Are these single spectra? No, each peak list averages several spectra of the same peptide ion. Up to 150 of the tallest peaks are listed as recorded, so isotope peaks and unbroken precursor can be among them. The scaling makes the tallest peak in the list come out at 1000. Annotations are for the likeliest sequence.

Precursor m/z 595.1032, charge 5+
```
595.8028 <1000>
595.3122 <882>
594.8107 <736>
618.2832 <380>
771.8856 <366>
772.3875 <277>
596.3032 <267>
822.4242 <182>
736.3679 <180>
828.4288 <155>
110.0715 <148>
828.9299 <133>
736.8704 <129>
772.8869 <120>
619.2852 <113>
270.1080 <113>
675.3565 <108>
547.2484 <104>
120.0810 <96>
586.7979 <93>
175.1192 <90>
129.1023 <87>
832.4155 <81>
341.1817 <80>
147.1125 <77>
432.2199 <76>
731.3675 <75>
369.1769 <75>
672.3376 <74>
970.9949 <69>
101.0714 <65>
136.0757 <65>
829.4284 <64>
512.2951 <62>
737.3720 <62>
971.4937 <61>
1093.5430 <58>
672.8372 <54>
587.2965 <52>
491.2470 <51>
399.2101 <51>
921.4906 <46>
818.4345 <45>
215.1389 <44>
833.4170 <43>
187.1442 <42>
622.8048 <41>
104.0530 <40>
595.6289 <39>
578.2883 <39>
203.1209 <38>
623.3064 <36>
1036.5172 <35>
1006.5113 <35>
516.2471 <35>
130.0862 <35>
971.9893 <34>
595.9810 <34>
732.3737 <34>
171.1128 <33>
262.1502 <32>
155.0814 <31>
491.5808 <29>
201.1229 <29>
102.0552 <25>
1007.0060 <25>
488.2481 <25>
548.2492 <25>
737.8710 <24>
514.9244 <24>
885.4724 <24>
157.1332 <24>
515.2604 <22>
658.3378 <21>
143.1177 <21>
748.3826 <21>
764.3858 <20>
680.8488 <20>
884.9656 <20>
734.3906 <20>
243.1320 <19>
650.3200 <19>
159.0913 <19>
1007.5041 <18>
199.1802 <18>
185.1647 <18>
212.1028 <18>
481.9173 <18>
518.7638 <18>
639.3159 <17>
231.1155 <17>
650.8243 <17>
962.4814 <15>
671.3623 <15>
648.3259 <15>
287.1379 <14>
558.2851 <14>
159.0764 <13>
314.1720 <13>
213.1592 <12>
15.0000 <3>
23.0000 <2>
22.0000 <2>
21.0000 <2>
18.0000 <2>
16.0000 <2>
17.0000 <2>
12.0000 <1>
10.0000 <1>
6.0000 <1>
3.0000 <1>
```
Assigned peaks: 101.0714 = immonium Q, 102.0552 = immonium E, 110.0715 = immonium H, 143.1177 = int LG-28, 171.1128 = int LG, 175.1192 = y1, 215.1389 = a2, 243.1320 = b2, 287.1379 = y2-17, 314.1720 = b3, 432.2199 = y3, 491.2470 = b12^3+, 491.5808 = b12^3+ iso1, 514.9244 = b13^3+, 515.2604 = b13^3+ iso1, 547.2484 = y4, 548.2492 = y4 iso1, 558.2851 = b9^2+, 618.2832 = y5, 619.2852 = y5 iso1, 622.8048 = b10^2+, 623.3064 = b10^2+ iso1, 672.3376 = b11^2+, 672.8372 = b11^2+ iso1, 731.3675 = y6, 732.3737 = y6 iso1, 736.3679 = b12^2+, 736.8704 = b12^2+ iso1, 737.3720 = b12^2+ iso2, 737.8710 = b12^2+ iso3, 771.8856 = b13^2+, 772.3875 = b13^2+ iso1, 772.8869 = b13^2+ iso2, 828.4288 = b14^2+, 828.9299 = b14^2+ iso1, 829.4284 = b14^2+ iso2, 832.4155 = y7, 833.4170 = y7 iso1, 884.9656 = b15^2+, 885.4724 = b15^2+ iso1, 962.4814 = b17-17^2+, 970.9949 = b17^2+, 971.4937 = b17^2+ iso1, 971.9893 = b17^2+ iso2, 1006.5113 = b18^2+, 1007.0060 = b18^2+ iso1, 1007.5041 = b18^2+ iso2
Likeliest peptide: LEALHERHEEVQALLGDAQTIADQER
Conf.: high, 99%
Elemental formula: C125H203N39O45
Calculated mass: 2970.4795 Da
Taxon: Escherichia coli

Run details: Organism(s): Escherichia coli. Fragmentation = HCD.